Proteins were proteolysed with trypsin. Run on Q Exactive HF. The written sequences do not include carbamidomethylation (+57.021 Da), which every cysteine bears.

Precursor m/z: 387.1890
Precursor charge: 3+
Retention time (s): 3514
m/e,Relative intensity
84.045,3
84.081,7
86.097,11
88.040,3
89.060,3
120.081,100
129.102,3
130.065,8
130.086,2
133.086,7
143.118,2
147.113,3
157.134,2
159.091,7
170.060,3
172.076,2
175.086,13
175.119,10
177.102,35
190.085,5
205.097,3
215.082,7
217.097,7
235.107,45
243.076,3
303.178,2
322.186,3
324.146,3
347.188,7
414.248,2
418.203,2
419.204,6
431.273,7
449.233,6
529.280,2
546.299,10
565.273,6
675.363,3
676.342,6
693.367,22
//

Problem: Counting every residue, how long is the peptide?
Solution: Its length is 9 residues.

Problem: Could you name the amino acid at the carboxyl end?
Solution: K, that is, lysine.

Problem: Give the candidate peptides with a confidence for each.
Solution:
1) DFGFFDRQK, probability 0.99

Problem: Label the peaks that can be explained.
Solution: 147.11: y1; 431.27: y3; 546.30: y4; 693.37: y5; 347.19: y5^2; 449.23: y7^2; 129.10: y1-H2O; 130.09: y1-NH3; 414.25: y3-NH3; 675.36: y5-H2O; 676.34: y5-NH3; 88.04: a1; 235.11: a2; 177.10: internal FG-CO; 205.10: internal FG; 419.20: internal FDR; 84.05: imm Q-NH3; 84.08: imm K-NH3; 120.08: imm F

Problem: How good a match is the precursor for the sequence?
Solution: m/z (calc) = 387.1892; error = -0.5 ppm.